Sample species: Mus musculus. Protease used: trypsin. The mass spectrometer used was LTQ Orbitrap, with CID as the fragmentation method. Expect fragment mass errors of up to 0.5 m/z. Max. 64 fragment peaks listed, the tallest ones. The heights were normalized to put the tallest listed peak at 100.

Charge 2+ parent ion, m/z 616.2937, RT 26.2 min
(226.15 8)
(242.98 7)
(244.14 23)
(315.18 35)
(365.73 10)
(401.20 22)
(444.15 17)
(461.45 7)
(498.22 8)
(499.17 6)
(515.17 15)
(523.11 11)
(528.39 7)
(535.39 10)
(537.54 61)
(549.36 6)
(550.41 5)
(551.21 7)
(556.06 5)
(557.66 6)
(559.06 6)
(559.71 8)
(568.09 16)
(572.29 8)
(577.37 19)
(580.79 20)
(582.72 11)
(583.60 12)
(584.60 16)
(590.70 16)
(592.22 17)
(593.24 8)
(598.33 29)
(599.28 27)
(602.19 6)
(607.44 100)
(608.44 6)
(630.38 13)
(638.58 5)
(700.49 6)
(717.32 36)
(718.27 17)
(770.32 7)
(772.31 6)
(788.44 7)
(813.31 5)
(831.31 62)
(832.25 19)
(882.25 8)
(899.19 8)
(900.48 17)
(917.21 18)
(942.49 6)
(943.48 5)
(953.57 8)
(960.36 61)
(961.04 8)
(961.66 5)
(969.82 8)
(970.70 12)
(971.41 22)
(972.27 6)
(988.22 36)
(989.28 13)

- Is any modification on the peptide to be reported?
  No modifications to list.

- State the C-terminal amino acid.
  Lysine, written K.

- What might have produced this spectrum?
  ASIENSDAEAPK
Chance of being right: 99%
Runners-up: nothing close

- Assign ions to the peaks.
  {"y3": 315.18, "y4": 444.15, "y6": 630.38, "y7": 717.32, "y8": 831.31, "y9": 960.36, "y10++": 537.54, "y11++": 580.79, "b4": 401.20, "b6": 602.19, "b9": 917.21, "b10": 988.22, "y2-H2O": 226.15, "y8-H2O": 813.31, "b8-H2O": 770.32, "b10-NH3": 971.41, "y2 or a3": 244.14, "y5 or b5": 515.17, "precursor-H2O++": 607.44, "y7 13C": 718.27, "y8 13C": 832.25, "b10-NH3 13C": 972.27, "b10 13C": 989.28}

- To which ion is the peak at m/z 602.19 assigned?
  The identity of the m/z 602.19 peak is b6: the first 6 residues (ASIENS), charge 1+.